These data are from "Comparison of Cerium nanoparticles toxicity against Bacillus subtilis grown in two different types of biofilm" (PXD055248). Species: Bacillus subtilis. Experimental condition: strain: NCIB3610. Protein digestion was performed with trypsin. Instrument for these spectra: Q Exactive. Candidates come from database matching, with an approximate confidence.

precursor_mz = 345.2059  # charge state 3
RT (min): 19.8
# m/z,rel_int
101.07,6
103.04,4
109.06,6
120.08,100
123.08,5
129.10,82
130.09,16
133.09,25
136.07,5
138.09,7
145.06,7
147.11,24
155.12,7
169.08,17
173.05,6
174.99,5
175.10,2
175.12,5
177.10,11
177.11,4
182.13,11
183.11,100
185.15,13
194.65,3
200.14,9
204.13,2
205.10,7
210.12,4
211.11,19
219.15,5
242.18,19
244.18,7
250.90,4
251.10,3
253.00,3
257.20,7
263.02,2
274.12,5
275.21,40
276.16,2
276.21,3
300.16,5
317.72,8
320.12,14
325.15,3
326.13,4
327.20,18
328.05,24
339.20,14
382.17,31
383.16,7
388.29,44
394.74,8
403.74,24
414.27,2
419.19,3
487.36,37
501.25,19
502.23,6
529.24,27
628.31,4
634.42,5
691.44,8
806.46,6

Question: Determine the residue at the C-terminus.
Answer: Lysine, i.e. K.

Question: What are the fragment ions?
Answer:
mz,ion
147.11,y1 +K
275.21,y2 +K
388.29,y3 +I
194.65,y3(2+)
487.36,y4 +V
244.18,y4(2+)
634.42,y5 +F
317.72,y5(2+)
691.44,y6 +G
806.46,y7 +D
403.74,y7(2+)
129.10,y1-18
130.09,y1-17
257.20,y2-18
394.74,y7-18(2+)
210.12,b2-18
211.11,b2-17
325.15,b3-18
326.13,b3-17
382.17,b4-18
383.16,b4-17
529.24,b5-18
628.31,b6-18
101.07,a1
200.14,a2
339.20,precursor-18(3+)
145.06,internal DG-28
173.05,internal DG
205.10,internal GF
242.18,internal IK
320.12,internal DGF
120.08,imm F

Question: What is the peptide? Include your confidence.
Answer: QVDGFVIKK
Assignment confidence: near certain

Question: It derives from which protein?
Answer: Aconitate hydratase A (citB, P09339), residues 59 to 67.

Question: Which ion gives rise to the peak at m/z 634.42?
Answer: The peak at m/z 634.42 is assigned to y5, which represents the last 5 residues (FVIKK), charge 1+.

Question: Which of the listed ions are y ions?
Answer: y1, y2, y3, y4, y5, y6 and y7.

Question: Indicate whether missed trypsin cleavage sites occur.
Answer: Cleavage did not occur after K8; the total is 1.